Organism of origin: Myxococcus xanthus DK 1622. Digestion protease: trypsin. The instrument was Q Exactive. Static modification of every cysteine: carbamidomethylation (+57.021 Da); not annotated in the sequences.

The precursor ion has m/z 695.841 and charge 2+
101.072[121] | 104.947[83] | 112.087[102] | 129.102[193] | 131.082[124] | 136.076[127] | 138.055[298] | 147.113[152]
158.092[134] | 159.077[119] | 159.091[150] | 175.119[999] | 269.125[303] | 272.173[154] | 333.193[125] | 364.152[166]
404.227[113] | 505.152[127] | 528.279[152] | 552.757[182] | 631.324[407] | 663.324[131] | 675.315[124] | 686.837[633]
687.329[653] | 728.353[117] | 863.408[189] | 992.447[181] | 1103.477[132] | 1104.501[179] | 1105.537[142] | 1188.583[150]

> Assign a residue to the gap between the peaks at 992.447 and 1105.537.
The separation is 113.090, consistent with leucine or isoleucine (L/I) at residue mass 113.084.

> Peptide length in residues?
It has 11 residues.

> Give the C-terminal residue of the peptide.
It is arginine (R).

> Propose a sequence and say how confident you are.
ERLEAESCQIR
Confidence: almost certain, 99%

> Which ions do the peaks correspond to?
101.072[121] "imm Q" | 104.947[83] "unknown" | 112.087[102] "imm R-NH3" | 129.102[193] "unknown" | 131.082[124] "unknown" | 136.076[127] "unknown" | 138.055[298] "unknown" | 147.113[152] "unknown"
158.092[134] "y1-NH3" | 159.077[119] "unknown" | 159.091[150] "unknown" | 175.119[999] "y1" | 269.125[303] "b2-NH3" | 272.173[154] "unknown" | 333.193[125] "unknown" | 364.152[166] "unknown"
404.227[113] "unknown" | 505.152[127] "unknown" | 528.279[152] "b4" | 552.757[182] "unknown" | 631.324[407] "y10++" | 663.324[131] "y5" | 675.315[124] "unknown" | 686.837[633] "precursor-H2O++"
687.329[653] "precursor-NH3++" | 728.353[117] "b6" | 863.408[189] "y7" | 992.447[181] "y8" | 1103.477[132] "b9" | 1104.501[179] "unknown" | 1105.537[142] "y9" | 1188.583[150] "unknown"

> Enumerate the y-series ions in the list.
y1, y5, y7, y8, y9 and y10.

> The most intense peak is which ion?
m/z 175.119 = y1; the last residue (R), charge 1+.

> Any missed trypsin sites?
Missed cleavages: 1; C-terminal to R2.

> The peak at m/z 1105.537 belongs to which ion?
m/z 1105.537 is identified as y9, representing the last 9 residues (LEAESCQIR), charge 1+.